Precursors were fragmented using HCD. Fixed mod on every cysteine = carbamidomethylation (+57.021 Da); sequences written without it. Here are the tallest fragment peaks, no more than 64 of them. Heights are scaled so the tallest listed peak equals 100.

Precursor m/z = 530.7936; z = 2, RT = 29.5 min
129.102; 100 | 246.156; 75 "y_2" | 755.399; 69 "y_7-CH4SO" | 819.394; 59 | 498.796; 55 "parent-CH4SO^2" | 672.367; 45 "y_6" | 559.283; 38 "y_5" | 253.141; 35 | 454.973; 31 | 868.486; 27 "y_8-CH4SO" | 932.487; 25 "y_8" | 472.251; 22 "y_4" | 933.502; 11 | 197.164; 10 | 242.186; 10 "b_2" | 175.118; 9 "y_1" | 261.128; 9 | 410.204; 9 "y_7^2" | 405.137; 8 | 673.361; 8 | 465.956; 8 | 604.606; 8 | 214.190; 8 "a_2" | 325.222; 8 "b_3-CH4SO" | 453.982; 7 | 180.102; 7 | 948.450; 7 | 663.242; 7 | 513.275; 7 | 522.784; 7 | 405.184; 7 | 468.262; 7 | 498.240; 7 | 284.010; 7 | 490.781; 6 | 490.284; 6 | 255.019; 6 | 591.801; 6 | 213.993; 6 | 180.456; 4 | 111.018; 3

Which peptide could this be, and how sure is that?
KIM(ox)LSPEAR [firm]

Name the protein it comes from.
NAD kinase (NADK, O95544), residues 367 to 375.

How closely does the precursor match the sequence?
The error is -1.9 ppm relative to the theoretical m/z of 530.7946.

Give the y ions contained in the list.
y1, y2, y4, y5, y6, y7 and y8.

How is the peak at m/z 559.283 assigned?
The signal at m/z 559.283 is annotated y_5: the last 5 residues (SPEAR), charge 1+.